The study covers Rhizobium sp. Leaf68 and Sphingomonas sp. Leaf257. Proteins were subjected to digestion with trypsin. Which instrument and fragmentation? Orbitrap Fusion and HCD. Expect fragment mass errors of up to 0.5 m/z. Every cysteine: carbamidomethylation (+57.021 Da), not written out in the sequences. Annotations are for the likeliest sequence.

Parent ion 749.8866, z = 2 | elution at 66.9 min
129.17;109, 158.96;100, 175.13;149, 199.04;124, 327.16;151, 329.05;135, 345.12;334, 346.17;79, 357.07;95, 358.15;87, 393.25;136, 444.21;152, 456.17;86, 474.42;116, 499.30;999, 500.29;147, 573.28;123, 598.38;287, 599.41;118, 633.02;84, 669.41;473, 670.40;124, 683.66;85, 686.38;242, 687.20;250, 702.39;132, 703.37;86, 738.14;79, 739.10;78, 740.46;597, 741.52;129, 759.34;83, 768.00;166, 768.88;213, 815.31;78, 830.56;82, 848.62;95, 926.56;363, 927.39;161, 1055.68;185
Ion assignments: 175.13 y1 +R; 499.30 y5; 598.38 y6 +V; 669.41 y7 +A; 740.46 y8 +A; 926.56 y9 +W; 1055.68 y10 +E; 345.12 b3 +DTQ; 444.21 b4 +V; 573.28 b5 +E; 759.34 b6 +W; 633.02 y12-H2O++; 199.04 b2-H2O; 327.16 b3-H2O; 158.96 immonium W; 500.29 y5 iso1; 599.41 y6 iso1; 670.40 y7 iso1; 741.52 y8 iso1; 927.39 y9 iso1
Putative peptide: DTQVEWAAVPGAVR (prob. 90%) / DTQVEWAAVPAGVR (prob. 10%)
PTMs: none
Elemental formula: C66H103N19O21
Calculated monoisotopic mass: 1497.7576 Da
Mass error: +0.7 ppm
Share of listed intensity explained: 67%
From protein: M20/M25/M40 family metallo-hydrolase (N4G62_11040, A0ABU5LRM2)